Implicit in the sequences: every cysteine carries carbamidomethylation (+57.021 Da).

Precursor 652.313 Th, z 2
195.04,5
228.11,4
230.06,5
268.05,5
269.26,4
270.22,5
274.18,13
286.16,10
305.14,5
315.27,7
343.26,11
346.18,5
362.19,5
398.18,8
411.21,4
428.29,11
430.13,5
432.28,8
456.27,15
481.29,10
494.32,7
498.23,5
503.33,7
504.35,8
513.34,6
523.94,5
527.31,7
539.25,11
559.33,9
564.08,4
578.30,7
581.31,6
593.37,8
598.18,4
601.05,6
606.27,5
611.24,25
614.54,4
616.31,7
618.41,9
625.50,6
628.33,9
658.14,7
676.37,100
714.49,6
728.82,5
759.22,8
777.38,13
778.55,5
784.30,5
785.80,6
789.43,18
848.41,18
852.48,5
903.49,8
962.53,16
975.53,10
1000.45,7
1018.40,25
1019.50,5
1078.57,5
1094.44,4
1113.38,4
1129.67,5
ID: DAVDNLGDTEVR (prob. 0.99)
PTMs: none; Calculated monoisotopic mass: 1302.6052 Da; Intensity explained: 42%; Backbone bonds with an ion: 8 of 11; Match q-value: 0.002; Precursor neutral mass: 1302.611 Da; Stretches of unproven order: D1-A2, G7-D8, T9-E10
Annotation: y2 = 274.18; y4 = 504.35; y6 = 676.37; y7 = 789.43; y8 = 903.49; y9 = 1018.40; y10(2+) = 559.33; b3 = 286.16; b6 = 628.33; b11 = 1129.67; y9-H2O = 1000.45; b5-NH3 = 498.23; b6-NH3 = 611.24; y9 iso1 = 1019.50

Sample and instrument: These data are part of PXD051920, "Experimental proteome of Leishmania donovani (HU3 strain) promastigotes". The sample originates from Leishmania donovani. Recorded for this sample: strain: HU3; material: promastigote cells; time: mid-logarithmic growth phase; medium: RPMI with 10% fetal bovine serum and hemin. The protein sample was treated with trypsin for digestion. What were the spectra measured on? LTQ Orbitrap Velos. MS2 resolution: low (0.5 m/z tolerance).